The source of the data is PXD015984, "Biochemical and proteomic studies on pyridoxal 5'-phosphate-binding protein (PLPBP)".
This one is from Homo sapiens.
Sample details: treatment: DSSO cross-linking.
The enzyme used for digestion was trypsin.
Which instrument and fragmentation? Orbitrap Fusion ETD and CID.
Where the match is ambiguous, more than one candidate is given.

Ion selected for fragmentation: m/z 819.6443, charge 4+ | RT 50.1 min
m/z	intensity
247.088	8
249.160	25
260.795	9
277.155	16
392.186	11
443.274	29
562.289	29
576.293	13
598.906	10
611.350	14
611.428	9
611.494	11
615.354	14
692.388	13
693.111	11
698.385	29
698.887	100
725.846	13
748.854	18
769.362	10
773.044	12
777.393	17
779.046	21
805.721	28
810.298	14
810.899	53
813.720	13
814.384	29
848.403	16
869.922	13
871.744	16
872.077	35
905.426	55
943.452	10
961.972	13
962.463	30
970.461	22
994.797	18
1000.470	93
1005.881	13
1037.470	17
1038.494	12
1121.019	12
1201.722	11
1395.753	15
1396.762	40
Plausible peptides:
1) YLDGLTAERTSQ(deam)NSELNNMQDLVEDYKK 60%
2) YLDGLTAERTSQNSELNNMQDLVEDYKK as its M+1 isotope 15%
3) YLDGLTAERTSQN(deam)SELNNMQDLVEDYKK 5%
Precursor neutral mass: 3274.548 Da
Peak assignments (best match):
- a2, 249.160
- b2, 277.155
- b3, 392.186
- b5, 562.289
- b13²⁺, 725.846
- y12²⁺, 748.854
- b14²⁺, 769.362
- y14²⁺, 869.922
- y22³⁺, 871.744
- y22³⁺ 13C, 872.077
- y23³⁺, 905.426
- y16²⁺, 970.461
- y26³⁺, 1000.470